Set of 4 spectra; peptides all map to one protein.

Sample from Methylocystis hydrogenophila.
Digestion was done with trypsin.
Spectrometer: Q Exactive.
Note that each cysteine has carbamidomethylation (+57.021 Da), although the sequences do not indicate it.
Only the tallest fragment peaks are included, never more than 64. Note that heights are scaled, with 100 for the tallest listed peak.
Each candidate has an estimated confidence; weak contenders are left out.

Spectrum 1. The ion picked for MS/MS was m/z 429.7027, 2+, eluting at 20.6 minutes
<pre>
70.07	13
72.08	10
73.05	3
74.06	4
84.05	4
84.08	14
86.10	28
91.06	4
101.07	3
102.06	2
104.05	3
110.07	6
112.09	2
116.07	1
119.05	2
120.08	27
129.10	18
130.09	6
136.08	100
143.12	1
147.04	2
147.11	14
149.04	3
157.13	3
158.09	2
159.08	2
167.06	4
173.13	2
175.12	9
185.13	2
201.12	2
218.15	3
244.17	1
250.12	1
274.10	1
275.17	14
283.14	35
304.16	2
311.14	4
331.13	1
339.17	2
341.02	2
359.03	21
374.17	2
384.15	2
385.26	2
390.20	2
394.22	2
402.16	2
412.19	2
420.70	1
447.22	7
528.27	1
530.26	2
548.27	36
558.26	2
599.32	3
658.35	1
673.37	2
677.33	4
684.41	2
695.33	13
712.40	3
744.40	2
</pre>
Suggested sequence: YFTGDGAK, confident, 99%
Assignments:
<pre>
70.07	13 [?]
72.08	10 [?]
73.05	3 [?]
74.06	4 [imm(T)]
84.05	4 [?]
84.08	14 [imm(K-NH3)]
86.10	28 [?]
91.06	4 [?]
101.07	3 [?]
102.06	2 [?]
104.05	3 [?]
110.07	6 [?]
112.09	2 [?]
116.07	1 [?]
119.05	2 [?]
120.08	27 [imm(F)]
129.10	18 [y1-H2O]
130.09	6 [y1-NH3]
136.08	100 [imm(Y)]
143.12	1 [?]
147.04	2 [?]
147.11	14 [y1]
149.04	3 [?]
157.13	3 [?]
158.09	2 [?]
159.08	2 [int(TG)]
167.06	4 [?]
173.13	2 [?]
175.12	9 [?]
185.13	2 [?]
201.12	2 [y2-NH3]
218.15	3 [y2]
244.17	1 [?]
250.12	1 [?]
274.10	1 [int(TGD)]
275.17	14 [y3]
283.14	35 [a2]
304.16	2 [?]
311.14	4 [b2]
331.13	1 [int(TGDG)]
339.17	2 [y7-H2O++]
341.02	2 [?]
359.03	21 [?]
374.17	2 [?]
384.15	2 [?]
385.26	2 [?]
390.20	2 [y4]
394.22	2 [?]
402.16	2 [?]
412.19	2 [b3]
420.70	1 [p-H2O++]
447.22	7 [y5]
528.27	1 [?]
530.26	2 [y6-H2O]
548.27	36 [y6]
558.26	2 [?]
599.32	3 [?]
658.35	1 [?]
673.37	2 [?]
677.33	4 [y7-H2O]
684.41	2 [?]
695.33	13 [y7]
712.40	3 [?]
744.40	2 [?]
</pre>

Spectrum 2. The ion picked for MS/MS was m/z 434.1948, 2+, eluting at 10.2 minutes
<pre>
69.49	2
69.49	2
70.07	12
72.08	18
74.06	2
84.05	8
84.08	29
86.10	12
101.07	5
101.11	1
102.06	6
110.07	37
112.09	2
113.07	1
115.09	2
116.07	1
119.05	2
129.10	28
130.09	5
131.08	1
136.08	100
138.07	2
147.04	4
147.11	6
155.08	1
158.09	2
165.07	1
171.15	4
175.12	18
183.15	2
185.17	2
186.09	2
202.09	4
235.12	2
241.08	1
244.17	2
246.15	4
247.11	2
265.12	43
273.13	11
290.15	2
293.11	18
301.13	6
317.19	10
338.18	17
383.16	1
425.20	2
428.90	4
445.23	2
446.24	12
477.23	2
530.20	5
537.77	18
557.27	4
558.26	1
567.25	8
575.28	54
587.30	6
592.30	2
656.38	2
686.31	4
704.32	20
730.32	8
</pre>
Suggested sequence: YEEEAAR, confident, 99%
Assignments:
<pre>
69.49	2 [?]
69.49	2 [?]
70.07	12 [?]
72.08	18 [?]
74.06	2 [?]
84.05	8 [imm(E-H2O)]
84.08	29 [?]
86.10	12 [?]
101.07	5 [?]
101.11	1 [?]
102.06	6 [imm(E)]
110.07	37 [?]
112.09	2 [imm(R-NH3)]
113.07	1 [?]
115.09	2 [?]
116.07	1 [?]
119.05	2 [?]
129.10	28 [?]
130.09	5 [?]
131.08	1 [?]
136.08	100 [imm(Y)]
138.07	2 [?]
147.04	4 [?]
147.11	6 [?]
155.08	1 [?]
158.09	2 [y1-NH3]
165.07	1 [?]
171.15	4 [?]
175.12	18 [y1]
183.15	2 [?]
185.17	2 [?]
186.09	2 [?]
202.09	4 [?]
235.12	2 [?]
241.08	1 [?]
244.17	2 [?]
246.15	4 [y2]
247.11	2 [?]
265.12	43 [a2]
273.13	11 [?]
290.15	2 [?]
293.11	18 [b2]
301.13	6 [?]
317.19	10 [y3]
338.18	17 [?]
383.16	1 [?]
425.20	2 [?]
428.90	4 [?]
445.23	2 [?]
446.24	12 [y4]
477.23	2 [?]
530.20	5 [?]
537.77	18 [?]
557.27	4 [y5-H2O]
558.26	1 [?]
567.25	8 [?]
575.28	54 [y5]
587.30	6 [?]
592.30	2 [?]
656.38	2 [?]
686.31	4 [y6-H2O]
704.32	20 [y6]
730.32	8 [?]
</pre>

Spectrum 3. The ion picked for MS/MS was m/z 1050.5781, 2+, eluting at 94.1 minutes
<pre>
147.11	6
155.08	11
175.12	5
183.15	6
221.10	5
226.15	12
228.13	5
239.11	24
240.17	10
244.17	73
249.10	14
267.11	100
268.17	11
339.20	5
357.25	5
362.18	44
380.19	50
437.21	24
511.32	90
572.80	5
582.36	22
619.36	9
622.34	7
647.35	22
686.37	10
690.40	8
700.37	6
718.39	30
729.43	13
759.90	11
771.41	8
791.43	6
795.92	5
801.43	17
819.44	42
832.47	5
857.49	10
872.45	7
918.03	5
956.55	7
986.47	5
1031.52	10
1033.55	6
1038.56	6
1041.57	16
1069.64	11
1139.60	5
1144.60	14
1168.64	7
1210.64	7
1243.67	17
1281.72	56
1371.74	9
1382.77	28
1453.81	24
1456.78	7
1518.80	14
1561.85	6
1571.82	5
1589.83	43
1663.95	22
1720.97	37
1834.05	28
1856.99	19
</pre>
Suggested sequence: HEIGPIATPDIVQFAPGLPK, confident, 99%
Assignments:
<pre>
147.11	6 [y1]
155.08	11 [int(GP)]
175.12	5 [?]
183.15	6 [?]
221.10	5 [?]
226.15	12 [y2-H2O]
228.13	5 [int(VQ)]
239.11	24 [a2]
240.17	10 [?]
244.17	73 [y2]
249.10	14 [b2-H2O]
267.11	100 [b2]
268.17	11 [int(IGP)]
339.20	5 [int(GPIA)]
357.25	5 [y3]
362.18	44 [b3-H2O]
380.19	50 [b3]
437.21	24 [b4]
511.32	90 [y5]
572.80	5 [b11++]
582.36	22 [y6]
619.36	9 [a6]
622.34	7 [b12++]
647.35	22 [b6]
686.37	10 [b13++]
690.40	8 [a7]
700.37	6 [b7-H2O]
718.39	30 [b7]
729.43	13 [y7]
759.90	11 [b14++]
771.41	8 [?]
791.43	6 [?]
795.92	5 [?]
801.43	17 [b8-H2O]
819.44	42 [b8]
832.47	5 [y16++]
857.49	10 [y8]
872.45	7 [b17++]
918.03	5 [?]
956.55	7 [y9]
986.47	5 [?]
1031.52	10 [b10]
1033.55	6 [?]
1038.56	6 [?]
1041.57	16 [p-H2O++]
1069.64	11 [y10]
1139.60	5 [?]
1144.60	14 [b11]
1168.64	7 [?]
1210.64	7 [?]
1243.67	17 [b12]
1281.72	56 [y12]
1371.74	9 [b13]
1382.77	28 [y13]
1453.81	24 [y14]
1456.78	7 [?]
1518.80	14 [b14]
1561.85	6 [a15]
1571.82	5 [b15-H2O]
1589.83	43 [b15]
1663.95	22 [y16]
1720.97	37 [y17]
1834.05	28 [y18]
1856.99	19 [b18]
</pre>

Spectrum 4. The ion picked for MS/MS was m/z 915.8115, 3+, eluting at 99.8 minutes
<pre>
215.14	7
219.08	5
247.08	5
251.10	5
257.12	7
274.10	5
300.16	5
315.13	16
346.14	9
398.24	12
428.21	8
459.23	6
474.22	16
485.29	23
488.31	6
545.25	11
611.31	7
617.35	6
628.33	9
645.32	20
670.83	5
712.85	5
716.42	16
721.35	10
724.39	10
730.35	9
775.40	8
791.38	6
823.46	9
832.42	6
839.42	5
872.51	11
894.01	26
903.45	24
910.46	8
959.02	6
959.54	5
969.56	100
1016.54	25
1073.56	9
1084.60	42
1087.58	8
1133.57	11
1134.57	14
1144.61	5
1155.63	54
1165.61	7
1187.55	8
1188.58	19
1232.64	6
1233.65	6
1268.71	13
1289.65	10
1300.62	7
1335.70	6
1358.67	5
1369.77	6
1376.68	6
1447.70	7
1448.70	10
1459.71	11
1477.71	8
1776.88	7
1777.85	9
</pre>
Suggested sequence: KIAEGEFGALGDTSTLADPGVVEELVK, confident, 99%
Assignments:
<pre>
215.14	7 [int(TL)]
219.08	5 [?]
247.08	5 [?]
251.10	5 [?]
257.12	7 [?]
274.10	5 [int(GDT)]
300.16	5 [int(LAD)]
315.13	16 [?]
346.14	9 [?]
398.24	12 [?]
428.21	8 [?]
459.23	6 [?]
474.22	16 [?]
485.29	23 [y9++]
488.31	6 [y4]
545.25	11 [?]
611.31	7 [b6-NH3]
617.35	6 [y5]
628.33	9 [b6]
645.32	20 [b13++]
670.83	5 [?]
712.85	5 [?]
716.42	16 [y6]
721.35	10 [?]
724.39	10 [?]
730.35	9 [b15-H2O++]
775.40	8 [b7]
791.38	6 [?]
823.46	9 [?]
832.42	6 [b8]
839.42	5 [?]
872.51	11 [y8]
894.01	26 [?]
903.45	24 [b9]
910.46	8 [?]
959.02	6 [?]
959.54	5 [?]
969.56	100 [y9]
1016.54	25 [b10]
1073.56	9 [b11]
1084.60	42 [y10]
1087.58	8 [?]
1133.57	11 [?]
1134.57	14 [?]
1144.61	5 [?]
1155.63	54 [y11]
1165.61	7 [?]
1187.55	8 [?]
1188.58	19 [b12]
1232.64	6 [?]
1233.65	6 [?]
1268.71	13 [y12]
1289.65	10 [b13]
1300.62	7 [?]
1335.70	6 [?]
1358.67	5 [b14-H2O]
1369.77	6 [y13]
1376.68	6 [b14]
1447.70	7 [?]
1448.70	10 [?]
1459.71	11 [b15-H2O]
1477.71	8 [b15]
1776.88	7 [b18]
1777.85	9 [?]
</pre>

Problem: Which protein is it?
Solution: Acetyl-coenzyme A synthetase (acs, A0ABX6EJQ9, Methylocystis rosea).

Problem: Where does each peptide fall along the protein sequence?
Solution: YEEEAAR (233-239), YFTGDGAK (492-499), HEIGPIATPDIVQFAPGLPK (581-600), KIAEGEFGALGDTSTLADPGVVEELVK (613-639).

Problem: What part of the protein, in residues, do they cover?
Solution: Sequence coverage: 62/644 residues, 10%.